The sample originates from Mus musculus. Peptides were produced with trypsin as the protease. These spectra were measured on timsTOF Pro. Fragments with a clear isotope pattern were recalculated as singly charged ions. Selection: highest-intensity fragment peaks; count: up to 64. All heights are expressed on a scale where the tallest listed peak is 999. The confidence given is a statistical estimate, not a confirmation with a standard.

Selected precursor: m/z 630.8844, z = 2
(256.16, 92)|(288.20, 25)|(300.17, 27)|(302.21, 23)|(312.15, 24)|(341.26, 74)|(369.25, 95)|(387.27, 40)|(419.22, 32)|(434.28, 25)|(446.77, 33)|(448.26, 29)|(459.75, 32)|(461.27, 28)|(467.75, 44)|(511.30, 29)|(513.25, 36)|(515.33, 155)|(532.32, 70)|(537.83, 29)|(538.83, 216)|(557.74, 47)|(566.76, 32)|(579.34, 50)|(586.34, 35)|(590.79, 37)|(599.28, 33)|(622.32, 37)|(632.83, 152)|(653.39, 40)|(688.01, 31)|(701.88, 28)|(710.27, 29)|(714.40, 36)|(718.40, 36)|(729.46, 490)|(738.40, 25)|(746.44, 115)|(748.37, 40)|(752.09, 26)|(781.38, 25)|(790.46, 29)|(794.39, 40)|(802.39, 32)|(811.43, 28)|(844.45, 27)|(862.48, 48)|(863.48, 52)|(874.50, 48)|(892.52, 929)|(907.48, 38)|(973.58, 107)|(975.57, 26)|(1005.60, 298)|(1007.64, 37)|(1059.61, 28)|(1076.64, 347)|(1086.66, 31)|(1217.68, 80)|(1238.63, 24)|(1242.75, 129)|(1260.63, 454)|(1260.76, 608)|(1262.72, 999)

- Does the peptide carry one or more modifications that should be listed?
  Yes, it carries hydroxyisobutyrylation on K6.

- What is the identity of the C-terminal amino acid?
  It is arginine (R).

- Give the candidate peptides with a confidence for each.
  ALAIYK(hib)QVLR [highly likely]

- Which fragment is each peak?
  256.16: b3
288.20: y2
341.26: a4
369.25: b4
387.27: y3
446.77: y6 2+
461.27: int(LAIY)
515.33: y4
532.32: b5
538.83: y8 2+
729.46: y5
746.44: b6
874.50: b7
892.52: y6
973.58: b8
1005.60: y7
1059.61: y8-NH3
1076.64: y8
1086.66: b9
1260.76: precursor

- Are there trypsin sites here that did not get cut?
  No missed cleavages.

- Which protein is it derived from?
  RNA polymerase-associated protein CTR9 homolog (Ctr9, Q62018), residues 632 to 641.